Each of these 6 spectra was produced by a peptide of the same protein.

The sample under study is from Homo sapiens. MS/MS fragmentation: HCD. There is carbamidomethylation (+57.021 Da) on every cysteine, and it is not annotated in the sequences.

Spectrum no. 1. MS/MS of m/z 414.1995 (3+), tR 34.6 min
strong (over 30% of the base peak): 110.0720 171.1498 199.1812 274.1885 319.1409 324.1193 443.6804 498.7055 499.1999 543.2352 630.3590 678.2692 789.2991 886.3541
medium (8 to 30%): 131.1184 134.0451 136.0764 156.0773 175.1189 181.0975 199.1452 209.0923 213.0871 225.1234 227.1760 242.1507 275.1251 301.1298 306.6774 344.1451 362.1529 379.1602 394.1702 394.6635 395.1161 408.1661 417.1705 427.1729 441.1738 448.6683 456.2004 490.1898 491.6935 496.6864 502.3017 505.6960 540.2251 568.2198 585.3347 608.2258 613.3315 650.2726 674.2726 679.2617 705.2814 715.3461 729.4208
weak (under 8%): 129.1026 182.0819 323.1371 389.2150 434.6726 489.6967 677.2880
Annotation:
m/z 182.0819: y1 +Y
m/z 319.1409: y2 +H
m/z 456.2004: y3 +H
m/z 543.2352: y4 +S
m/z 674.2726: y5 +M
m/z 789.2991: y6 +D
m/z 886.3541: y7 +P
m/z 443.6804: y7^2
m/z 227.1760: b2 +LL
m/z 301.1298: y2-H2O
m/z 434.6726: y7-H2O^2
m/z 498.7055: y8-H2O^2
m/z 499.1999: y8-NH3^2
m/z 199.1812: a2
m/z 213.0871: internal PD
m/z 242.1507: internal LQ
m/z 275.1251: internal HH
m/z 568.2198: internal PDMSH
m/z 705.2814: internal PDMSHH
m/z 110.0720: Imm-H
m/z 136.0764: Imm-Y
Putative peptide: LLQPDMSHHY 99%

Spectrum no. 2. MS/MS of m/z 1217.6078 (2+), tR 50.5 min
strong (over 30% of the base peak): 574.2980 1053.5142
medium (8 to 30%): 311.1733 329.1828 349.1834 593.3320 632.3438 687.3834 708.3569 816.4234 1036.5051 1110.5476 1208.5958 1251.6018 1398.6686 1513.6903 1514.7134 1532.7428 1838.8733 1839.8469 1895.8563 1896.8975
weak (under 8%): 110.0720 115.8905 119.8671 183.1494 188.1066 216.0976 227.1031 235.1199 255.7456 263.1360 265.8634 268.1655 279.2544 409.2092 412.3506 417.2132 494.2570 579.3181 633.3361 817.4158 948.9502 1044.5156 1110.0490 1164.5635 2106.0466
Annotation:
m/z 349.1834: y3 +SSR
m/z 574.2980: y6 +PGA
m/z 687.3834: y7 +L
m/z 816.4234: y8 +E
m/z 1036.5051: y10 +GY
m/z 1164.5635: y11 +Q
m/z 1251.6018: y12 +S
m/z 1513.6903: y14 +DF
m/z 1838.8733: y17 +PEV
m/z 1895.8563: y18 +G
m/z 2106.0466: y20 +PL
m/z 1053.5142: y20^2
m/z 1110.0490: y21^2 +L
m/z 216.0976: b2 +QS
m/z 329.1828: b3 +L
m/z 1398.6686: b13
m/z 1044.5156: y20-H2O^2
m/z 311.1733: b3-H2O
m/z 409.2092: b4-NH3
m/z 579.3181: b6-NH3
m/z 188.1066: a2
m/z 1208.5958: precursor-H2O^2
m/z 227.1031: internal PE
m/z 268.1655: internal PLG
m/z 593.3320: internal PLGPEV
m/z 1110.5476: y21^2 iso1
Putative peptide: QSLPLGPEVDFSQGYELPGASSR 99%

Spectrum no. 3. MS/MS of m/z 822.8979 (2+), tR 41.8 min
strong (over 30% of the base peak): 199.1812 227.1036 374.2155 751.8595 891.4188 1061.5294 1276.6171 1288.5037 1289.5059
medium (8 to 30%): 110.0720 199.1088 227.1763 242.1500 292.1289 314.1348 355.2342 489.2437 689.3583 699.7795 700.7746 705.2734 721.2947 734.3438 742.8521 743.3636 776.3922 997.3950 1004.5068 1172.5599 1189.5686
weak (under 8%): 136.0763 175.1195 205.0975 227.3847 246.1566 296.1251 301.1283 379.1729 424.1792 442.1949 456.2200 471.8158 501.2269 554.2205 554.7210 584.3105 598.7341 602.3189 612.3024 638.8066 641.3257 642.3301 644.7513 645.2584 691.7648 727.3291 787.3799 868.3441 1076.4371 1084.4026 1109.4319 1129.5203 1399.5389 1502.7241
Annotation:
m/z 175.1195: y1 +R
m/z 246.1566: y2 +A
m/z 374.2155: y4 +GA
m/z 489.2437: y5 +D
m/z 689.3583: y7 +SL
m/z 776.3922: y8 +S
m/z 891.4188: y9 +D
m/z 1004.5068: y10 +L
m/z 1061.5294: y11 +G
m/z 1276.6171: y13 +SQ
m/z 638.8066: y13^2
m/z 1502.7241: y15 +PE
m/z 751.8595: y15^2
m/z 787.3799: y16^2 +A
m/z 584.3105: y6-H2O
m/z 1172.5599: y12-NH3
m/z 742.8521: y15-H2O^2
m/z 199.1088: internal PE-CO
m/z 227.1036: internal PE
m/z 296.1251: internal PES-H2O
m/z 314.1348: internal PES
m/z 442.1949: internal PESQ
m/z 612.3024: internal PESQGL
Putative peptide: AAPESQGLDSSLDGAAR 99%

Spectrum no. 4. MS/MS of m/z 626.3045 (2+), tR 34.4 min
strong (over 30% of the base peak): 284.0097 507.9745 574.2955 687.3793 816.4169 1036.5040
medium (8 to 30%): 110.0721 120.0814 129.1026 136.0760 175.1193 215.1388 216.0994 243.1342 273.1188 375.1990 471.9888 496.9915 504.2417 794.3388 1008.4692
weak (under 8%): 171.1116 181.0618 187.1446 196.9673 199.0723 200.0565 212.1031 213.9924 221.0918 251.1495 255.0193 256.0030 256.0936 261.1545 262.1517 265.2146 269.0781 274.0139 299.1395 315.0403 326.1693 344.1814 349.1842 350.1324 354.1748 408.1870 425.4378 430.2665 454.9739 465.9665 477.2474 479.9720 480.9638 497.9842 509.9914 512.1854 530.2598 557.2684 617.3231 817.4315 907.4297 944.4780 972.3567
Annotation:
m/z 175.1193: y1 +R
m/z 262.1517: y2 +S
m/z 349.1842: y3 +S
m/z 477.2474: y5 +GA
m/z 574.2955: y6 +P
m/z 687.3793: y7 +L
m/z 816.4169: y8 +E
m/z 1036.5040: y10 +GY
m/z 216.0994: b2 +SQ
m/z 273.1188: b3 +G
m/z 557.2684: y6-NH3
m/z 199.0723: b2-NH3
m/z 256.0936: b3-NH3
m/z 215.1388: internal EL-CO
m/z 221.0918: internal GY
m/z 243.1342: internal EL
m/z 350.1324: internal GYE
m/z 136.0760: Imm-Y
Putative peptide: SQGYELPGASSR 99%

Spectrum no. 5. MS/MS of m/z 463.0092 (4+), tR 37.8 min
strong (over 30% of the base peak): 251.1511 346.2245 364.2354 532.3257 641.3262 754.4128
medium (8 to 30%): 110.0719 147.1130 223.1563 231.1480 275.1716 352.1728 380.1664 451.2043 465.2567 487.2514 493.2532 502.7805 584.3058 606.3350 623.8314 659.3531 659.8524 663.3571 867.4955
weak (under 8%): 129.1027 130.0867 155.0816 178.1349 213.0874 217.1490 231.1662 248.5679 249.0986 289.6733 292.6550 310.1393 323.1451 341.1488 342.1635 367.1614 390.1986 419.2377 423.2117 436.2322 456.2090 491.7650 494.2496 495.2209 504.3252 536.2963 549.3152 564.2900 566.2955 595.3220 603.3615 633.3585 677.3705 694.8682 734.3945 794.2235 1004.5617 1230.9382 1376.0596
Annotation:
m/z 147.1130: y1 +K
m/z 275.1716: y3 +GA
m/z 390.1986: y4 +D
m/z 487.2514: y5 +P
m/z 584.3058: y6 +P
m/z 292.6550: y6^2
m/z 641.3262: y7 +G
m/z 754.4128: y8 +L
m/z 867.4955: y9 +L
m/z 1004.5617: y10 +H
m/z 502.7805: y10^2
m/z 595.3220: y12^2 +GQ
m/z 623.8314: y13^2 +G
m/z 659.3531: y14^2 +A
m/z 694.8682: y15^2 +A
m/z 251.1511: b2 +HL
m/z 364.2354: b3 +L
m/z 231.1480: b4^2 +P
m/z 532.3257: b5 +A
m/z 603.3615: b6 +A
m/z 491.7650: b10^2
m/z 633.3585: b13^2 +LLG
m/z 129.1027: y1-H2O
m/z 130.0867: y1-NH3
m/z 566.2955: y6-H2O
m/z 734.3945: y16-H2O^2
m/z 346.2245: b3-H2O
m/z 223.1563: a2
m/z 155.0816: internal GP
m/z 213.0874: internal PD
m/z 310.1393: internal PPD
m/z 323.1451: internal GQH
m/z 341.1488: internal PDGA
m/z 367.1614: internal GPPD
m/z 380.1664: internal GGQH
m/z 436.2322: internal GQHL
m/z 110.0719: Imm-H
m/z 659.8524: y14^2 iso1
Putative peptide: HLLPAAGGQHLLGPPDGAK 99%

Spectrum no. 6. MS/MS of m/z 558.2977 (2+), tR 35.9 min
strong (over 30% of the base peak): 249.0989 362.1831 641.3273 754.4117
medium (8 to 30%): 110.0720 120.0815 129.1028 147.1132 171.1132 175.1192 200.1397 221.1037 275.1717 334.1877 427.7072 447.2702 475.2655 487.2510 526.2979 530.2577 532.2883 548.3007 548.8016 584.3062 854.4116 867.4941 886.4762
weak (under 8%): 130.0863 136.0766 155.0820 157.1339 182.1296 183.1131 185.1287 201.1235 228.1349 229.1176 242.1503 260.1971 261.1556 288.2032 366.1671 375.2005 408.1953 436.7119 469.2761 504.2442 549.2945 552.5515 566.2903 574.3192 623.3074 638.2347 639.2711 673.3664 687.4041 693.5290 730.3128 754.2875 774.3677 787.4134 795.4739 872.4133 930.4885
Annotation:
m/z 147.1132: y1 +K
m/z 275.1717: y3 +GA
m/z 487.2510: y5 +PD
m/z 584.3062: y6 +P
m/z 641.3273: y7 +G
m/z 754.4117: y8 +L
m/z 867.4941: y9 +L
m/z 249.0989: b2 +[Gln->pyro-Glu]-QH
m/z 362.1831: b3 +L
m/z 475.2655: b4 +L
m/z 532.2883: b5 +G
m/z 129.1028: y1-H2O
m/z 130.0863: y1-NH3
m/z 200.1397: y2-H2O
m/z 201.1235: y2-NH3
m/z 566.2903: y6-H2O
m/z 221.1037: a2
m/z 334.1877: a3
m/z 447.2702: a4
m/z 549.2945: precursor-H2O^2
m/z 155.0820: internal GP
m/z 171.1132: internal LG
m/z 110.0720: Imm-H
Putative peptide: [Gln->pyro-Glu]-QHLLGPPDGAK 99%

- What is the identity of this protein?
  Transcription factor Sp6 (SP6, Q3SY56).

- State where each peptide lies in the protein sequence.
  QSLPLGPEVDFSQGYELPGASSR (53-75), SQGYELPGASSR (64-75), LLQPDMSHHY (95-104), HLLPAAGGQHLLGPPDGAK (172-190), QHLLGPPDGAK (180-190), AAPESQGLDSSLDGAAR (195-211).

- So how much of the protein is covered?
  Out of 376 residues, 69; that is 18%.